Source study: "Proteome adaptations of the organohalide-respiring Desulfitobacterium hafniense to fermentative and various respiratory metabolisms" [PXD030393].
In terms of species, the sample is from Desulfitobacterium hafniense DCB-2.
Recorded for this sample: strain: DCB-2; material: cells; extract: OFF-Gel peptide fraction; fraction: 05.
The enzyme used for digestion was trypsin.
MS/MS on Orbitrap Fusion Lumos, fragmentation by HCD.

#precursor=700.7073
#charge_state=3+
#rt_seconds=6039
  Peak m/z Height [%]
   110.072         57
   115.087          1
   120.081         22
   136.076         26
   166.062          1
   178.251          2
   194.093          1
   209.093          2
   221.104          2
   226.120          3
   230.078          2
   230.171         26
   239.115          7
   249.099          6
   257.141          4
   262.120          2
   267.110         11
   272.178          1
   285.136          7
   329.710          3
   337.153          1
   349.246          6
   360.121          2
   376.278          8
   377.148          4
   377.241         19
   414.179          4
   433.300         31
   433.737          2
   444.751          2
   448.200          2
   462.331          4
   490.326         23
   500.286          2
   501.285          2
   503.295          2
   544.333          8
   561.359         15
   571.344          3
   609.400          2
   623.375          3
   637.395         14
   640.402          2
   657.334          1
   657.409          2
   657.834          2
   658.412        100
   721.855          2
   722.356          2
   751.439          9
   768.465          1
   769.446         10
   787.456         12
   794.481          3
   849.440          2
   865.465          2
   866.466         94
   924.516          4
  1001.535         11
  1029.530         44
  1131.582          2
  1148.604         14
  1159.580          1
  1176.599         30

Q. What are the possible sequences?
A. [TMT6plex]-FIFNDYFHEPQGK[TMT6plex] (99%)

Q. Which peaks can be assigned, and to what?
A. 110.072 is imm H, 120.081 is imm F, 136.076 is imm Y, 226.120 is int. PQ, 230.078 is int. ND, 230.171 is whole tag, 239.115 is int. HE-CO, 249.099 is int. HE-H2O, 257.141 is int. FH-CO, 262.120 is int. FN, 267.110 is int. HE, 285.136 is int. FH, 329.710 is y4(2+), 349.246 is a1, 376.278 is y1, 377.148 is int. FND, 377.241 is b1, 414.179 is int. FHE, 433.300 is y2, 448.200 is int. YFH, 462.331 is a2, 490.326 is b2, 544.333 is y3-NH3, 561.359 is y3, 609.400 is a3, 637.395 is b3, 640.402 is y4-H2O, 657.334 is b8(2+), 657.834 is b8(2+) M+1, 658.412 is y4, 721.855 is b9(2+), 722.356 is b9(2+) M+1, 751.439 is b4, 769.446 is y5-H2O, 787.456 is y5, 849.440 is b5-NH3, 866.466 is b5, 924.516 is y6, 1001.535 is a6, 1029.530 is b6, 1148.604 is a7, 1159.580 is b7-NH3, 1176.599 is b7